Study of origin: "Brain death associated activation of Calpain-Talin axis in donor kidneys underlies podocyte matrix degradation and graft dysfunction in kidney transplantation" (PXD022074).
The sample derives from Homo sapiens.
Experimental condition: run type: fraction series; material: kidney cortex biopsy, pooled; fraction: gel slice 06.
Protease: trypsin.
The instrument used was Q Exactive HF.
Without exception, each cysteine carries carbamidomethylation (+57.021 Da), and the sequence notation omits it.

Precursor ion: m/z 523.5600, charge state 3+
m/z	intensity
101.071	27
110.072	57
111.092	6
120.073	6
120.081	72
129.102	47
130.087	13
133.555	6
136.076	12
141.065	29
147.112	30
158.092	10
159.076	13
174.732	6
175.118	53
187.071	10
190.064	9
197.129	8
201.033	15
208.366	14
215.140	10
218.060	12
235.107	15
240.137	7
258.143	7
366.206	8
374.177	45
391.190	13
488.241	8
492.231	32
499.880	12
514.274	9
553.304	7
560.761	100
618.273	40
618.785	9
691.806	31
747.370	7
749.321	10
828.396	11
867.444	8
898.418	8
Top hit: ADFDHYTGRDSER
Est. probability: 90%
Formula: C65H93N21O25; Precursor error: -4.4 ppm; Cleavages seen: 7 of 12; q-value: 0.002; From protein: Pleckstrin homology-like domain family B member 2 (PHLDB2, Q86SQ0); Location: 126-138; Species: Homo sapiens; Measured neutral mass: 1567.658 Da; Order not fixed by the main ion series: Y6-D10, S11-E12
Peak assignments:
  175.118 y_1
  391.190 y_3
  492.231 y_8^2
  560.761 y_9^2
  618.273 y_10^2
  691.806 y_11^2
  749.321 y_12^2
  499.880 y_12^3
  187.071 b_2
  158.092 y_1-NH3
  159.076 a_2
  110.072 Imm-H
  120.081 Imm-F
  136.076 Imm-Y